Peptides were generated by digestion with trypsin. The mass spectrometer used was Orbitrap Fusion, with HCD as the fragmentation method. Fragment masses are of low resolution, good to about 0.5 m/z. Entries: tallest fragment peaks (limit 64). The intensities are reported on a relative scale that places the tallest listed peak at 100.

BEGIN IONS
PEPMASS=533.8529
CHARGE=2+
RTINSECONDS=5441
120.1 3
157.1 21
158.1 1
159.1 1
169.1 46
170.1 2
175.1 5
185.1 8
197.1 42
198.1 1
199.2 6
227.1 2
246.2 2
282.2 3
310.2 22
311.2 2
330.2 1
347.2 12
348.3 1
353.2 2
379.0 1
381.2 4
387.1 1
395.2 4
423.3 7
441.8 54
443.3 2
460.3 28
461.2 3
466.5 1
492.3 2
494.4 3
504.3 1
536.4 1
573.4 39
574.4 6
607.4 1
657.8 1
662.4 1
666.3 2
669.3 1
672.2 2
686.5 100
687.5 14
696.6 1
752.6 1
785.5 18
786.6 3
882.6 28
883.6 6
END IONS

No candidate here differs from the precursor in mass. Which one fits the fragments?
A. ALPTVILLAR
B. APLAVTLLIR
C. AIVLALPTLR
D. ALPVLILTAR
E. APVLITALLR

The answer is D. Matches among the b and y ions: 7 for A, 6 for B, 4 for C, 14 for D and 7 for E.

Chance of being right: 0.99
Peak labels:
686.5: y6
441.8: y8++
573.4: y5
882.6: y8
460.3: y4
157.1: a2 or y1-H2O
785.5: y7
687.5: y6 isotope
347.2: y3
185.1: b2
574.4: y5 isotope
883.6: y8 isotope
175.1: y1
381.2: b4
282.2: b3
786.6: y7 isotope
494.4: b5
461.2: y4 isotope
246.2: y2
443.3: y4-NH3
607.4: b6